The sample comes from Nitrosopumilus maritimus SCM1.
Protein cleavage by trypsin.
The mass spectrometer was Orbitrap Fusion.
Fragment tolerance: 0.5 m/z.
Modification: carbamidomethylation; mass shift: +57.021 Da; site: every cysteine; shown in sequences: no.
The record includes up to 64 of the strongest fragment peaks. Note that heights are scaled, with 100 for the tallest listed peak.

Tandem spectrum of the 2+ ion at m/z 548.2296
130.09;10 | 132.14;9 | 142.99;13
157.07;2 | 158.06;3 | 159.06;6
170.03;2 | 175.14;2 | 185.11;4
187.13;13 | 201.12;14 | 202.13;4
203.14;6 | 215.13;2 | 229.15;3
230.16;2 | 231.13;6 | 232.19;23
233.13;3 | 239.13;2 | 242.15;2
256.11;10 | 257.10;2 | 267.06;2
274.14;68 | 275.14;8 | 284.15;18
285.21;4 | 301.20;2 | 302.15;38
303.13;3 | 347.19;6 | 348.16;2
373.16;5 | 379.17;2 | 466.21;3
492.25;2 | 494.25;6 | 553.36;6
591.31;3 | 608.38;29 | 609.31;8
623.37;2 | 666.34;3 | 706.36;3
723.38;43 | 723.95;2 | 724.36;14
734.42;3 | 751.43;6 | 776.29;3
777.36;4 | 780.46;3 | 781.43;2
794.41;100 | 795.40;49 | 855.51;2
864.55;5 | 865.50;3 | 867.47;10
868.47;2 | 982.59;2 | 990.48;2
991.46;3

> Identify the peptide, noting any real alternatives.
1. DWADNFDGR (high, 99%)

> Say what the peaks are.
y_1-NH3+ at 158.06; W immonium at 159.06; y_1+ at 175.14; y_2+ at 232.19; a_2+ at 274.14; b_2-H2O+ at 284.15; b_2+ at 302.15; y_3+ at 347.19; b_3+ at 373.16; y_4+ at 494.25; y_5-NH3+ at 591.31; y_5+ at 608.38; y_5+ iso1 at 609.31; y_6-NH3+ at 706.36; y_6+ at 723.38; y_7-H2O+ at 776.29; y_7-NH3+ at 777.36; y_7+ at 794.41; y_7+ iso1 at 795.40

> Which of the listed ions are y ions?
y1, y2, y3, y4, y5, y6 and y7.